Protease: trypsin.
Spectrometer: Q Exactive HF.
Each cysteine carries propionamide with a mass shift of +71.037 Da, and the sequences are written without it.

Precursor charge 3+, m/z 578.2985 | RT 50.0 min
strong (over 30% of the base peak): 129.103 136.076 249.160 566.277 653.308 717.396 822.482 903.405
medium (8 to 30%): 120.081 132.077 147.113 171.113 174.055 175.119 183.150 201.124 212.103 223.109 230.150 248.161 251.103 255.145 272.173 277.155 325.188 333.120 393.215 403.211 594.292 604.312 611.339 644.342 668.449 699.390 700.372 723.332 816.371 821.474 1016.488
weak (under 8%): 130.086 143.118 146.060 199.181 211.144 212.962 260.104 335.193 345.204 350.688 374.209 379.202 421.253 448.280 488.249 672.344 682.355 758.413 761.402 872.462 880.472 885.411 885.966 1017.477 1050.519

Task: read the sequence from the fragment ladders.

A precursor at m/z 578.2985 with charge 3+ means a neutral mass of 1731.874 Da.

Take water plus a proton (19.018) as the start and read the y series from the C-terminus:
y1 175.119: +156.101 = R
y2 272.173: +97.054 = P
y3 403.211: +131.038 = M
y4 566.277: +163.066 = Y
y5 653.308: +87.031 = S
y6 816.371: +163.063 = Y
y7 903.405: +87.034 = S
y8 1016.488: +113.083 = L/I
The whole peptide (MH+) lies 716.39 above the last y ion, matching a gap (residues unknown)

The b-ion series, read from the N-terminus, with a start of 1.007 (one proton):
b2 230.150: +229.143 = a gap (could be K + T, in either order)
b3 393.215: +163.065 = Y
b5 604.312: +211.097 = a gap (could be N + P, in either order)
b6 717.396: +113.084 = L/I

Sequence with mass gaps: [229.143 Da]Y[211.097 Da]LLSYSYMPR. Leu and Ile weigh the same, so both are written L.

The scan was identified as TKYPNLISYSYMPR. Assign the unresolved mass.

229.143 Da is TK, whose residues add up to 229.143.
211.097 Da is PN, whose residues add up to 211.096.
Its calculated mass is 1731.865 Da, and the precursor gives 1731.874.

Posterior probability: 0.99
Fragment matches:
y1: 175.119
y2: 272.173
y3: 403.211
y4: 566.277
y5: 653.308
y6: 816.371
y7: 903.405
y8: 1016.488
b2: 230.150
b3: 393.215
b5: 604.312
b6: 717.396
y2-NH3: 255.145
b6-H2O: 699.390
b6-NH3: 700.372
b6-NH3(2+): 350.688
IS internal: 201.124
PN internal: 212.103
SY-CO internal: 223.109
SY internal: 251.103
PNL internal: 325.188
YPNL internal: 488.249
immonium Y: 136.076